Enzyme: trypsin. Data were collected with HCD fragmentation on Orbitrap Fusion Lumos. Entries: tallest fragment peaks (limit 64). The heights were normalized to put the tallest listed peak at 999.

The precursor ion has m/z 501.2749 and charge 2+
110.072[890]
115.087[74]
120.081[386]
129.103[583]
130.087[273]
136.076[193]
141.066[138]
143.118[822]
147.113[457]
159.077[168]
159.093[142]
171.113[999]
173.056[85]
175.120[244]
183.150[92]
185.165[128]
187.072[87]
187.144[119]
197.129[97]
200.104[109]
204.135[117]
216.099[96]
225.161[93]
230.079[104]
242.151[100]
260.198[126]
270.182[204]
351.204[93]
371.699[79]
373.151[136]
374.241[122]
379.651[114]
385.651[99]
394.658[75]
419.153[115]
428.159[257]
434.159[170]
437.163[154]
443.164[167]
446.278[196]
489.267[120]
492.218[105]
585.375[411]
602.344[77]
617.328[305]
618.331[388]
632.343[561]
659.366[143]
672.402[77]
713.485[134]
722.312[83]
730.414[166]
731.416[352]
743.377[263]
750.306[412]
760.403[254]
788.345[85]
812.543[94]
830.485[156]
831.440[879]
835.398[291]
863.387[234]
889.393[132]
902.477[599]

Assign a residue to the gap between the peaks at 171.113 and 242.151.
The gap comes to 71.038. The residue that fits is alanine (A), residue mass 71.037.

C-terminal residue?
Lysine, written K.

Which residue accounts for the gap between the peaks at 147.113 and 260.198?
The difference is 113.085, which corresponds to leucine or isoleucine (L/I), residue mass 113.084.

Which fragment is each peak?
147.113 = y1+, 260.198 = y2+, 446.278 = y3+, 632.343 = y5+, 760.403 = y6+, 831.440 = y7+, 902.477 = y8+, 171.113 = b2+, 242.151 = b3+, 129.103 = y1-H2O+, 130.087 = y1-NH3+, 743.377 = y6-NH3+, 371.699 = y6-H2O++, 143.118 = a2+, 373.151 = GEW internal, 159.093 = immonium W

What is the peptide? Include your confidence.
#1 VAAQGEWLK [almost certain, 99%]

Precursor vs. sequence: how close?
The calculated m/z is 501.2744, so the error is +1.1 ppm.

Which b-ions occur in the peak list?
b2 and b3.

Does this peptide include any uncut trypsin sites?
The peptide contains none.

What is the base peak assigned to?
m/z 171.113 = b2+; the first 2 residues (VA), charge 1+.